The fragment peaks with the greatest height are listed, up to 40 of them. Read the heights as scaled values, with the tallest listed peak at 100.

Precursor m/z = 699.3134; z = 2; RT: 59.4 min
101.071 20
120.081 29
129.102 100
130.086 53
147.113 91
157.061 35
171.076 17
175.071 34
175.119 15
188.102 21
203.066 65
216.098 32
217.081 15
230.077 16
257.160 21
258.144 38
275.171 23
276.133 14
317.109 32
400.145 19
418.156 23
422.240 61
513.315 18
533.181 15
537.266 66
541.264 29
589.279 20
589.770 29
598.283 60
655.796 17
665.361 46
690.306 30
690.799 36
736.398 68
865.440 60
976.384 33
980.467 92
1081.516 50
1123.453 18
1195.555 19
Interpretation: SDNTDEAKDFQK
Reliability: 99%
Modified residues: none; Molecular formula: C57H88N16O25; Bonds covered: 11 of 11; Source protein: Tetraspanin-8 (Tspan8, Q8R3G9); Species: Mus musculus; Neutral mass: 1396.612 Da; Stretches of unproven order: none
Identified fragments: 101.071 = immonium Q; 120.081 = immonium F; 129.102 = y1-H2O; 130.086 = y1-NH3; 147.113 = y1; 175.071 = a2; 188.102 = int(NT-CO); 203.066 = b2; 216.098 = int(NT); 217.081 = int(TD); 230.077 = int(DN); 257.160 = y2-H2O; 258.144 = y2-NH3; 275.171 = y2; 276.133 = int(FQ); 317.109 = b3; 400.145 = b4-H2O; 418.156 = b4; 422.240 = y3; 533.181 = b5; 537.266 = y4; 541.264 = y9++; 589.279 = y10-H2O++; 589.770 = y10-NH3++; 598.283 = y10++; 655.796 = y11++; 665.361 = y5; 690.306 = prec-H2O++; 690.799 = prec-NH3++; 736.398 = y6; 865.440 = y7; 976.384 = b9; 980.467 = y8; 1081.516 = y9; 1123.453 = b10; 1195.555 = y10

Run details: Sample from Mus musculus. Sample details: genotype: wild type; material: lung; extract: integral membrane fraction (carbonate-extracted); time: adult. Digestion enzyme: trypsin.